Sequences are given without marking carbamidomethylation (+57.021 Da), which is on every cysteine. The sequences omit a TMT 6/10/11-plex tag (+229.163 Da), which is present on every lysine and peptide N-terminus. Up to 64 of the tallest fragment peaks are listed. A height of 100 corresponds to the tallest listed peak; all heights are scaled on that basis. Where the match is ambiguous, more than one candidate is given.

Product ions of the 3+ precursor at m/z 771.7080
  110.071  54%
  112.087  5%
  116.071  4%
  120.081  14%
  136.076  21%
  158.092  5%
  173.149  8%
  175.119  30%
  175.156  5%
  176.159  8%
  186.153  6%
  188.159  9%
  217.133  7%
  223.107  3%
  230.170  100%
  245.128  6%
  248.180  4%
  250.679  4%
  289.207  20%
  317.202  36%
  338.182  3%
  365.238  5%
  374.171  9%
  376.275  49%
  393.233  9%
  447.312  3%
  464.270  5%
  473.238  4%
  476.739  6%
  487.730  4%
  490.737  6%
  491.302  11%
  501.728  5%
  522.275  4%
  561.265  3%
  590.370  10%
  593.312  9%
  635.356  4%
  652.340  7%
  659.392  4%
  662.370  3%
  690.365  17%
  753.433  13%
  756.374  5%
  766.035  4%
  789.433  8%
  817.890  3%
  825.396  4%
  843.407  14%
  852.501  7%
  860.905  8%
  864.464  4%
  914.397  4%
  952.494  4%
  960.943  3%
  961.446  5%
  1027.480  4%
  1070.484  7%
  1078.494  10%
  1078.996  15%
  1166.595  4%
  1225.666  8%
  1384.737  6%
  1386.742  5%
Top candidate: YAEYSHFVLGNELNSYR plus a sodium ion in place of a proton (+21.982 Da), site not determined, 0.90
From protein: Angiopoietin-related protein 7 (ANGPTL7, O43827)
Protein's organism: Homo sapiens
Peak labels: 110.071 -> Imm-H, 112.087 -> Imm-R-NH3, 120.081 -> Imm-F, 136.076 -> Imm-Y, 158.092 -> y1-NH3, 175.119 -> y1, 230.170 -> cleaved tag, 338.182 -> y2, 365.238 -> a1, 393.233 -> b1, 464.270 -> b2, 490.737 -> b6²⁺, 593.312 -> b3, 652.340 -> y5, 756.374 -> b4, 766.035 -> prec-NH3³⁺, 825.396 -> b5-H2O, 843.407 -> b5, 860.905 -> y14²⁺, 960.943 -> y16²⁺, 961.446 -> y16²⁺+i, 1070.484 -> y9-NH3

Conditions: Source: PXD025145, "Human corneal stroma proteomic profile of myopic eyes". This sample is of Homo sapiens origin. The protease used was trypsin. The peptide ions were fragmented by HCD; the mass spectrometer was Q Exactive.